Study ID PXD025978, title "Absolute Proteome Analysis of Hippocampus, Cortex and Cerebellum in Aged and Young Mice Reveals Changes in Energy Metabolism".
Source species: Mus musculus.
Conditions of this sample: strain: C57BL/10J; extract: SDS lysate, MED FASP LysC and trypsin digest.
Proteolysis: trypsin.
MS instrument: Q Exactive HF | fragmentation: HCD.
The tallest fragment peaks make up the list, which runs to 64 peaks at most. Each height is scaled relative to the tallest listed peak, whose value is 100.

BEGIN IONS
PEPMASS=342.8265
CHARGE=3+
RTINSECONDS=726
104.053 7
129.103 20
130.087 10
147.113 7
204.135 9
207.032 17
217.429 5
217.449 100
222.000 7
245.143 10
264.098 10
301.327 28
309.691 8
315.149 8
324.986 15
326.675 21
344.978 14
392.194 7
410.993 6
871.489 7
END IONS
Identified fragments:
- y(1)+, 147.113
- y(2)+, 204.135
- y(4)++, 245.143
- y(5)++, 326.675
- y(6)++, 392.194
- y(1)-H2O+, 129.103
- y(1)-NH3+, 130.087
- immonium M, 104.053
Match: ENMYREGK (99%)
Mods: none | Chemical formula: C42H67N13O15S | Mass error: -2.3 ppm | Intensity explained: 29% | Bonds covered: 5 of 7 | Protein's organism: Mus musculus | Measured neutral mass: 1025.458 Da | Order not fixed by the main ion series: E1-N2, R5-E6